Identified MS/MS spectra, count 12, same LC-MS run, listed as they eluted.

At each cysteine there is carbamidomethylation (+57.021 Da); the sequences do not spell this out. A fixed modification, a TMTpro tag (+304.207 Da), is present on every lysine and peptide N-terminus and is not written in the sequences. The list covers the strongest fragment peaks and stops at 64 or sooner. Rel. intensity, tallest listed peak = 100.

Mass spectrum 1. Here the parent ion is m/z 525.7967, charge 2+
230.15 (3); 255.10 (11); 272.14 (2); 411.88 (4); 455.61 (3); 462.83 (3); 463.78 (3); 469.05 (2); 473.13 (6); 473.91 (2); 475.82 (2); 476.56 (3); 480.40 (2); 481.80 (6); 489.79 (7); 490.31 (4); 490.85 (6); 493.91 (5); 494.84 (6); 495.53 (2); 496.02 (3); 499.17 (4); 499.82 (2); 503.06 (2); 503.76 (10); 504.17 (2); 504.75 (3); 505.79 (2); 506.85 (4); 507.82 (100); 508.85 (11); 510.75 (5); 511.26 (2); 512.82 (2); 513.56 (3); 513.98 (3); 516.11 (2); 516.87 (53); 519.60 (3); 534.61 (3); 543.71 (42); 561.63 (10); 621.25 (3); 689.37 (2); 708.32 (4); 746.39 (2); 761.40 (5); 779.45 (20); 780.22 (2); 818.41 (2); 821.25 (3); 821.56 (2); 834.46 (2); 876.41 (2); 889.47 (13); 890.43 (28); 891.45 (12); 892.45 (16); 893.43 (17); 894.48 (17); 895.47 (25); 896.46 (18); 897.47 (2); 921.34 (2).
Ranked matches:
- GSTASAPR - 90%
Precursor mass error: -0.2 ppm; Bond coverage: 5 of 7; Protein: Maltose operon transcriptional repressor MalR, LacI family (KY5_2227, A0A291Q6X8); Observed mass: 1049.579 Da; Order not shown by the fragments: S2-A4
Peak identities:
parent-18^2+	516.87
b6	779.45
y2-17	255.10
b6-18	761.40
b5	708.32
b4	621.25
y7	689.37
y2	272.14
b7	876.41

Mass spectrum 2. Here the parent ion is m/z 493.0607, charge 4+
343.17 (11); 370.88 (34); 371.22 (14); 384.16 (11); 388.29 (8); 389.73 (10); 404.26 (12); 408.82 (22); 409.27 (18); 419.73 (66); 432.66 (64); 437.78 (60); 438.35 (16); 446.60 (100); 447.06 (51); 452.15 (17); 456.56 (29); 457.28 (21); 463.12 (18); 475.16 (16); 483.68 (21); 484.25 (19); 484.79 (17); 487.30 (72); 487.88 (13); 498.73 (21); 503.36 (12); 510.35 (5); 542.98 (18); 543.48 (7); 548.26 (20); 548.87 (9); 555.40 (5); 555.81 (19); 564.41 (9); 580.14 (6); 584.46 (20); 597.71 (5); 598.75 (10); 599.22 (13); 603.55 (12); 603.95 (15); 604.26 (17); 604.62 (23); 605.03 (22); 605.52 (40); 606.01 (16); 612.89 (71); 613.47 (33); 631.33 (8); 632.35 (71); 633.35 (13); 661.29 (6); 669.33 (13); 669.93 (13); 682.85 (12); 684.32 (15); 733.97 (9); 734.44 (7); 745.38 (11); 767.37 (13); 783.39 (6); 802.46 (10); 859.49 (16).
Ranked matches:
- VVELGGHVVKPAR - 99%
Precursor mass error: +0.4 ppm; Bond coverage: 10 of 12; Protein: SgaA-like protein (KY5_5982c, A0A291QGR2); Observed mass: 1968.214 Da; Order not shown by the fragments: P11-R13
Peak identities:
y10^3+	446.60
y6^2+	487.30
y9^2+	612.89
b3	632.35
y5^2+	437.78
y7^3+	370.88
b7^2+	498.73
b8^2+	548.26
y8^2+	584.46
y7^2+	555.81
b6	859.49
y10^2+	669.33
b3 iso1	633.35
b1	404.26
b2	503.36
b4	745.38
y3	343.17
b5	802.46
y11^2+	733.97
y4^2+	388.29
y12^2+	783.39

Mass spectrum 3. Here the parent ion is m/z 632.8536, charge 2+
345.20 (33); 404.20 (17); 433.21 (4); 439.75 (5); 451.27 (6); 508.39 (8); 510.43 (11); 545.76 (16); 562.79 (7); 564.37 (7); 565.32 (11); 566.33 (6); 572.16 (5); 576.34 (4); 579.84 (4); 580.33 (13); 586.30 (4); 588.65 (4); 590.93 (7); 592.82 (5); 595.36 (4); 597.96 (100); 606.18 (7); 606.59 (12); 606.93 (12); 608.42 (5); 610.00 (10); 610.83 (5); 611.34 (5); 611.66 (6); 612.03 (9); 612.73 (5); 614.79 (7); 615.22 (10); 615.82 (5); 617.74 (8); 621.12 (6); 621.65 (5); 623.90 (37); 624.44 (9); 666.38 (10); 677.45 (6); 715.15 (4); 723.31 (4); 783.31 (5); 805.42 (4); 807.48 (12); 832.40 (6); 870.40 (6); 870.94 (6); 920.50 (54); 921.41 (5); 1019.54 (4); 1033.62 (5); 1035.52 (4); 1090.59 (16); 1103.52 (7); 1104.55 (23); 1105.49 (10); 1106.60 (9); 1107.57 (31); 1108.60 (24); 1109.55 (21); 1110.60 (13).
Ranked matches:
- QMLQDLGR - 99%
Precursor mass error: -0.3 ppm; Bond coverage: 7 of 7; Protein: RNA polymerase sigma factor SigA (sigA, A0A291QGY4); Observed mass: 1263.693 Da; Order not shown by the fragments: none
Peak identities:
b5	920.50
parent-18^2+	623.90
y3	345.20
b7	1090.59
b2	564.37
y7	832.40
b3	677.45
b6	1033.62
b5 iso1	921.41
b4	805.42
b1	433.21

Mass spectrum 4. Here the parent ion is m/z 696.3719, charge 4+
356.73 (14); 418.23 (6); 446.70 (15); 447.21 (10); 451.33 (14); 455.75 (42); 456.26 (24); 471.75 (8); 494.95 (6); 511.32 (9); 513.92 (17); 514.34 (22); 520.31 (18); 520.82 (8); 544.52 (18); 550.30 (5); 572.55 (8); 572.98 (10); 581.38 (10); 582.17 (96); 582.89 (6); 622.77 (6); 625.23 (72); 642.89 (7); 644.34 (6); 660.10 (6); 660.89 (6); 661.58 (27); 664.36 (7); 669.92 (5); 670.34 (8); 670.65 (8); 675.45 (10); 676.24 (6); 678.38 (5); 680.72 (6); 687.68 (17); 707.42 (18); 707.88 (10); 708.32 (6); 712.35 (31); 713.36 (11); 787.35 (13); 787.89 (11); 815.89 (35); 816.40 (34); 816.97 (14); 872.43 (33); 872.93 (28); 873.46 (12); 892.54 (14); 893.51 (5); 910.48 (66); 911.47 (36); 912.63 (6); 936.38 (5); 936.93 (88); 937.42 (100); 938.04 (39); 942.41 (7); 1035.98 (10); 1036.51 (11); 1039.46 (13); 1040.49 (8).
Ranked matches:
- AKLEAYECGIEPTPTPAGGGR - 90%
Precursor mass error: -1.1 ppm; Bond coverage: 8 of 20; Protein: NADH-quinone oxidoreductase subunit A (nuoA, A0A291QE64); Observed mass: 2781.458 Da; Order not shown by the fragments: A1-Y6, P12-T13, P14-T15, P16-R21
Peak identities:
b11^2+	937.42
y10	910.48
y10^2+	455.75
y10 iso1	911.47
b9^2+	815.89
b10^2+	872.43
y8	712.35
y6	514.34
y11^2+	520.31
b7^2+	707.42
y8^2+	356.73
b8^2+	787.35
y11	1039.46
y8 iso1	713.36
b13^2+	1036.51
y11 iso1	1040.49
b6^2+	642.89

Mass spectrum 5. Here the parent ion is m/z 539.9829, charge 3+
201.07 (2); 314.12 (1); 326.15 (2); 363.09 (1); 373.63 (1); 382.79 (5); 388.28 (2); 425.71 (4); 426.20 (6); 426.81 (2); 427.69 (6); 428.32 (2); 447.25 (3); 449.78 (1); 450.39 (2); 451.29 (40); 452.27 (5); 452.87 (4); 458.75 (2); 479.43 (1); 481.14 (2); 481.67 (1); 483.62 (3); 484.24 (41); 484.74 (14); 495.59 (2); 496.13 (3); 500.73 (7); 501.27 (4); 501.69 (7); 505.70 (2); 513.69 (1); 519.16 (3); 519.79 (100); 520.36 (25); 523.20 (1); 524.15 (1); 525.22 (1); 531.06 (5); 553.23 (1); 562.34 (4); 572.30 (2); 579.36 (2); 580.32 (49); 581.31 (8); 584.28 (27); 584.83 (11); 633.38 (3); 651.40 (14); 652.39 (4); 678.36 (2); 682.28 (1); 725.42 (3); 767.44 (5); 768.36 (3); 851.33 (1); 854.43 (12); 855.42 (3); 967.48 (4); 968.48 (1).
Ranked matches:
- YTGVELAEK - 99%
Precursor mass error: -0.1 ppm; Bond coverage: 5 of 8; Protein: D-3-phosphoglycerate dehydrogenase (KY5_5674, A0A291QGG2); Observed mass: 1616.927 Da; Order not shown by the fragments: Y1-V4
Peak identities:
b7^2+	519.79
y2	580.32
b6^2+	484.24
y1	451.29
b8^2+	584.28
y3	651.40
b5	854.43
y2 iso1	581.31
b5^2+	427.69
y1 iso1	452.27
y4^2+	382.79
b6	967.48
y3 iso1	652.39
y2-18	562.34
b5 iso1	855.42
y3-18	633.38
b4	725.42
y5^2+	447.25
y3^2+	326.15
b6 iso1	968.48

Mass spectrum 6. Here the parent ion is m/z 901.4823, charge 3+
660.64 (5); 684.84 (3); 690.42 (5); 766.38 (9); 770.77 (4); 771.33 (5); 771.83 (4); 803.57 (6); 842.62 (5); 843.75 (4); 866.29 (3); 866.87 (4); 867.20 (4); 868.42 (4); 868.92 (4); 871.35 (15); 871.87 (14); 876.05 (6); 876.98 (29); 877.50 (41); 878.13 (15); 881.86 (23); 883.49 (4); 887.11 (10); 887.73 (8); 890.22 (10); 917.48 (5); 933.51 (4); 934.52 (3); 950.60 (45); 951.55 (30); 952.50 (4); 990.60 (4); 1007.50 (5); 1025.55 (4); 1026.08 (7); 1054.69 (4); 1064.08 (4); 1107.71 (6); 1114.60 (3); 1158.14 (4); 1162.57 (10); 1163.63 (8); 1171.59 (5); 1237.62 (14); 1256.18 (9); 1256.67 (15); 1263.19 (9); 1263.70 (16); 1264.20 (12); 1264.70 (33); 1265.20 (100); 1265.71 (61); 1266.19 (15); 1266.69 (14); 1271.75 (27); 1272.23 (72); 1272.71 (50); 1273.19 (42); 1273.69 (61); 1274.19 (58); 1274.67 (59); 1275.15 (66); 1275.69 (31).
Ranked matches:
- GNTLLNHCGIRPDLLAYTVDR - 90%
Precursor mass error: -1.6 ppm; Bond coverage: 8 of 20; Protein: Methyltransferase, putative (KY5_0156c, A0A291Q106); Observed mass: 2701.425 Da; Order not shown by the fragments: G1-L4, H7-G9, I10-R11, P12-D13, L14-A16, Y17-D20
Peak identities:
y8 or y16^2+	950.60
b20^2+	1264.70
b13^2+	876.98
b9	1271.75
y10	1162.57
y10 iso1	1163.63
b5	803.57
b6	917.48
b4	690.42
b16^2+	1025.55

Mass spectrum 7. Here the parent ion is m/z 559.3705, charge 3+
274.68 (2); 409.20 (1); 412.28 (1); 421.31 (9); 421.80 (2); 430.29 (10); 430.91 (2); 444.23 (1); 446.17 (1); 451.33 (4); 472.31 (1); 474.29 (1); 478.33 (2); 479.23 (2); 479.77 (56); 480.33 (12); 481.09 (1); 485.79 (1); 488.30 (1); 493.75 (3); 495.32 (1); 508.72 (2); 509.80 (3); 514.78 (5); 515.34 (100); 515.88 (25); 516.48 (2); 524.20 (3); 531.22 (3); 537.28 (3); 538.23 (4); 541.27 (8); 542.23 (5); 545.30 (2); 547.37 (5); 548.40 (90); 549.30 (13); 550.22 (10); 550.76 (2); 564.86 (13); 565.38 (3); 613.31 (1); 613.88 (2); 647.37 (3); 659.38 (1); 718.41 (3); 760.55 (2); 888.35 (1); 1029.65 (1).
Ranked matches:
- AIAVTVVAVPK - 99%
Precursor mass error: +0.2 ppm; Bond coverage: 5 of 10; Protein: Uncharacterized protein (KY5_6039, A0A291QHR2); Observed mass: 1675.090 Da; Order not shown by the fragments: A1-V6
Peak identities:
b8^2+	515.34
y2	548.40
b7^2+	479.77
y2 iso1	549.30
b9^2+	564.86
b6^2+	430.29
b6-18^2+	421.31
y1	451.33
y3	647.37
y4	718.41
y2^2+	274.68
b8	1029.65

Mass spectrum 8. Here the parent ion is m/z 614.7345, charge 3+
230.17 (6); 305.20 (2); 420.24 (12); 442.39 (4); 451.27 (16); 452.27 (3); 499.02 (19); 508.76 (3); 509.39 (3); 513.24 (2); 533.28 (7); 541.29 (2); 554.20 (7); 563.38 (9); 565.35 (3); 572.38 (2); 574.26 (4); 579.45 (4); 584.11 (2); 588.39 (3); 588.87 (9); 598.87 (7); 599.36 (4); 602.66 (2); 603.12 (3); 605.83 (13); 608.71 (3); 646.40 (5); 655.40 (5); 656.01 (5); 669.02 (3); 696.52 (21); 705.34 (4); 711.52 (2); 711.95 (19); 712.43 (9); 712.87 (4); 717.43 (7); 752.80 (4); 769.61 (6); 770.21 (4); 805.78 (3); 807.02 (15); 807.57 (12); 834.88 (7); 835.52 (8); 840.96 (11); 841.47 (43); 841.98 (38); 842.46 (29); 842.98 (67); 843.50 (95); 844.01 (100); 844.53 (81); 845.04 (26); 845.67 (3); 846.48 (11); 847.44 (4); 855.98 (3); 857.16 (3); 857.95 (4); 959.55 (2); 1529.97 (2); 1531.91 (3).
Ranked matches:
- DILAELKK - 90%
Precursor mass error: +0.5 ppm; Bond coverage: 7 of 7; Protein: alpha-L-fucosidase (KY5_6569, A0A291QJ84); Observed mass: 1841.182 Da; Order not shown by the fragments: none
Peak identities:
b7^2+	696.52
y3^2+	499.02
y7^2+	711.95
y1	451.27
b1	420.24
b5	846.48
y4^2+	563.38
y5^2+	598.87
b4	717.43
b2	533.28
y6^2+	655.40
b3	646.40
y2^2+	442.39
b5 iso1	847.44
y1 iso1	452.27
b6	959.55

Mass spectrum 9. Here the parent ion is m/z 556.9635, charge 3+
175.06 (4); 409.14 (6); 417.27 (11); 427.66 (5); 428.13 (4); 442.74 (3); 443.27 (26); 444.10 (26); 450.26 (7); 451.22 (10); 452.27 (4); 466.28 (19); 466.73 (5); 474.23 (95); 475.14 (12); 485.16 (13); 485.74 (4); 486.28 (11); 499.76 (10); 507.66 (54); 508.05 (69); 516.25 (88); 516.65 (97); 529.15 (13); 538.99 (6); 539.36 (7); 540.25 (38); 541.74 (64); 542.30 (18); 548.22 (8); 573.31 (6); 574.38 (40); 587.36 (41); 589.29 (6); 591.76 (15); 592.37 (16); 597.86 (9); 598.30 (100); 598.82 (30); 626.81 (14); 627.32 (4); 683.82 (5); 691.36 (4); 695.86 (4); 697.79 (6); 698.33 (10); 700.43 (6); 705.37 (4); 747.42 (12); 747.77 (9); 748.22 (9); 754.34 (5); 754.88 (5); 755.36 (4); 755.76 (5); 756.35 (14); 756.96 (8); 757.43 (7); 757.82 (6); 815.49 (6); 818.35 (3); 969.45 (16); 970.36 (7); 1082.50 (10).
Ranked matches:
- FSEDADLIGELR - 90%
Precursor mass error: -0.3 ppm; Bond coverage: 8 of 11; Observed mass: 1667.869 Da; Order not shown by the fragments: F1-S2, E3-A5
Peak identities:
b8^2+	598.30
y4	474.23
b7^2+	541.74
y5	587.36
b6	969.45
b9^2+	626.81
b6^2+	485.16
y4 iso1	475.14
y3	417.27
b7	1082.50
b11^2+	747.77
b2	539.36
b6 iso1	970.36
y6	700.43
y7	815.49
b8-18^2+	589.29
y1	175.06
b10^2+	691.36

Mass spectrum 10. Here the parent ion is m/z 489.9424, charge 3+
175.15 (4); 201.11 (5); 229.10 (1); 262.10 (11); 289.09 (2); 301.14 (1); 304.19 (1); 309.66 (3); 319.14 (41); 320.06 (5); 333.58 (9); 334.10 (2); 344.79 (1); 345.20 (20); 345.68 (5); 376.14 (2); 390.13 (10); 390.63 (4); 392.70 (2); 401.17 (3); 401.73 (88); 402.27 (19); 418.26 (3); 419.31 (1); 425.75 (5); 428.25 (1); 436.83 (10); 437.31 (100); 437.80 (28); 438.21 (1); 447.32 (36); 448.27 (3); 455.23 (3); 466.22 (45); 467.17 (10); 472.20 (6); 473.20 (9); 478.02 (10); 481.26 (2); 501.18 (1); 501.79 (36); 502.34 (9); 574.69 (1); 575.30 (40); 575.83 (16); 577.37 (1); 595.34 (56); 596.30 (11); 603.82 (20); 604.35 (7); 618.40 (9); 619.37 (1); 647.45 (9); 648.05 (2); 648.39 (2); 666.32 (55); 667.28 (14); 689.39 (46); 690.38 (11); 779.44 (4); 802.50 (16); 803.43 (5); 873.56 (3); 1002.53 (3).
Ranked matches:
- LAEALAEFGSR - 99%
Precursor mass error: -0.0 ppm; Bond coverage: 9 of 10; Protein: uroporphyrinogen-III C-methyltransferase (KY5_4542, A0A291QCP5); Observed mass: 1466.805 Da; Order not shown by the fragments: A2-E3
Peak identities:
b6^2+	437.31
b5^2+	401.73
y5	595.34
y6	666.32
b4	689.39
y4	466.22
y3	319.14
b8^2+	575.30
b7^2+	501.79
b4^2+	345.20
b9^2+	603.82
b5	802.50
y6 iso1	667.28
y5 iso1	596.30
b4 iso1	690.38
y2	262.10
y7^2+	390.13
y4 iso1	467.17
b10^2+	647.45
y6^2+	333.58
b3	618.40
b5 iso1	803.43
y8^2+	425.75
y1	175.15
y7	779.44
b7	1002.53
b6	873.56
b1	418.26
b5-18^2+	392.70
b3 iso1	619.37

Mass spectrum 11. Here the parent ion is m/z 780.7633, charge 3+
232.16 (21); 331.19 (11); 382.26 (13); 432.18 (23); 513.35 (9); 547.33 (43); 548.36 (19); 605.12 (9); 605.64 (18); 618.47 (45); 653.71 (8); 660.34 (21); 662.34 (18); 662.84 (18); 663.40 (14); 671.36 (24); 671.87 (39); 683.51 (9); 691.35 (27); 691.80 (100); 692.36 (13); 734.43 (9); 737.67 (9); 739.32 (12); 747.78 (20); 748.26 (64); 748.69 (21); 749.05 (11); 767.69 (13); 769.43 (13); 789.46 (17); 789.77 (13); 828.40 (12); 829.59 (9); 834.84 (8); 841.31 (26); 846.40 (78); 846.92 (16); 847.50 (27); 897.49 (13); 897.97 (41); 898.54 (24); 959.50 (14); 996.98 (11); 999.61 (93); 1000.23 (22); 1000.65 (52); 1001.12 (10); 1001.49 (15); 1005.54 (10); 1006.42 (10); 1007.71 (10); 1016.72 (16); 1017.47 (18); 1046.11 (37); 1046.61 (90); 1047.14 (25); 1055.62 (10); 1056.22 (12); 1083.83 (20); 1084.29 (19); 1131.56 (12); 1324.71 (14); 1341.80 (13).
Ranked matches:
- VVDPLGNPIDGLGEIDTVGR - 99%
Precursor mass error: +1.0 ppm; Bond coverage: 13 of 19; Protein: ATP synthase subunit alpha (atpA, A0A291QG55); Observed mass: 2339.268 Da; Order not shown by the fragments: V1-D3, P4-N7, P8-I9
Peak identities:
b11^2+	691.80
b7	999.61
y8	846.40
b12^2+	748.26
b3	618.47
y5	547.33
b15^2+	897.97
b18-18^2+	1046.11
b14^2+	841.31
y13^2+	671.36
y4	432.18
y2	232.16
y6	660.34
b19^2+	1083.83
y5 iso1	548.36
y7	789.46
y9	959.50
b10	1324.71
y13	1341.80
b13-18^2+	767.69
y11	1131.56
y8-18 or b5	828.40
y3	331.19
b17^2+	1005.54

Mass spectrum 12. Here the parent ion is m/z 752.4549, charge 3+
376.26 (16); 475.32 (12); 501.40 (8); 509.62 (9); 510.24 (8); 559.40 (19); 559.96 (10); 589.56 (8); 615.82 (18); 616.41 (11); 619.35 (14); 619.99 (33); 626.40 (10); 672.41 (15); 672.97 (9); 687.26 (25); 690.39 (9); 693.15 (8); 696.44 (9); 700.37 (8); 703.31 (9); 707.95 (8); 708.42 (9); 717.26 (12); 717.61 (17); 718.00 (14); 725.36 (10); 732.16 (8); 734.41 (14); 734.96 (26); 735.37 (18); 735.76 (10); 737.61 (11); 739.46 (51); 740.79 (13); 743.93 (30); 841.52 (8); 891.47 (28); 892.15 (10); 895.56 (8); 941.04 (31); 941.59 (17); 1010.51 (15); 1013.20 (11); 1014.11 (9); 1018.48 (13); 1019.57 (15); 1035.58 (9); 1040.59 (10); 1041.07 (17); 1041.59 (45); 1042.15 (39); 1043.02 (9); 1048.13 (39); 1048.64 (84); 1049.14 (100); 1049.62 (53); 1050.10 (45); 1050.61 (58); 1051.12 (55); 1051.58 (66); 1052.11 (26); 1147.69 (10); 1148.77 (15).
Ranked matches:
- AVGGTVNDVLIAVVAGALRR - 90%
Precursor mass error: -0.8 ppm; Bond coverage: 9 of 19; Protein: Diacylglycerol O-acyltransferase (KY5_7376, A0A291QLP0); Observed mass: 2254.343 Da; Order not shown by the fragments: N7-D8, V9-L10, I11-A12, V13-R19
Peak identities:
b19^2+	1041.59
y19^2+	941.04
b10^2+	615.82
b1	376.26
b11^2+ or b5-18	672.41
y14^2+	734.41
y12^2+	619.35
b8	1018.48
b2	475.32
y6-17	626.40
b5	690.39
b4	589.56
b12^2+	707.95
y8	841.52
y9-17	895.56

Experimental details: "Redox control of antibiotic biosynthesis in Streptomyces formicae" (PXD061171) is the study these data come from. organism=Streptomyces formicae. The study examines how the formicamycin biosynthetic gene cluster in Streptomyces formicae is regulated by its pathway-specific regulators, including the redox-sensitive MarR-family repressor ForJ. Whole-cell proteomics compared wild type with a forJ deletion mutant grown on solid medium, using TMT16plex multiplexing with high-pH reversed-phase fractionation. Experimental condition: material: whole-cell biomass; medium: SFM agar; time: 5 days growth. Enzyme used for proteolysis: trypsin. Fragmentation by CID; spectra measured on Orbitrap Eclipse. Fragment masses are of low resolution, good to about 0.5 m/z.